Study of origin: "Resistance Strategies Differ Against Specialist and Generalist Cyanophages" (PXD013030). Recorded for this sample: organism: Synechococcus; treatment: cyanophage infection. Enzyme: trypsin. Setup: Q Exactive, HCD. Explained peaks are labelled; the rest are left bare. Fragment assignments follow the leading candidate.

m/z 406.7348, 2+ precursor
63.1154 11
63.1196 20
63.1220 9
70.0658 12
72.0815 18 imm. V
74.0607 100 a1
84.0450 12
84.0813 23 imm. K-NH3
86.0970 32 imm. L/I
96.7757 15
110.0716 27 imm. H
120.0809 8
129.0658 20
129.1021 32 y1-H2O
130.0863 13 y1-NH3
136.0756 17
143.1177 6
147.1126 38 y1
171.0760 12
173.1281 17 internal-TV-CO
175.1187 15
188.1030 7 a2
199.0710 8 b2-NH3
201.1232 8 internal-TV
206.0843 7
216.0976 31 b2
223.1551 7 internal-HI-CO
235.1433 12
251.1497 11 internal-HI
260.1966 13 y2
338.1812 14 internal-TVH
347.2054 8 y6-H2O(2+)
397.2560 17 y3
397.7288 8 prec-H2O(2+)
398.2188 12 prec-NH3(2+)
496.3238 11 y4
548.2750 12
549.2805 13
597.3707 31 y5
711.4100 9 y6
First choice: TNTVHIK
Probability correct: 99%
Formula: C35H61N11O11; Calculated mass: 811.4552 Da; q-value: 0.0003; Neutral mass: 811.455 Da; Termini: one end was not made by the enzyme; Residues the ladder does not order: none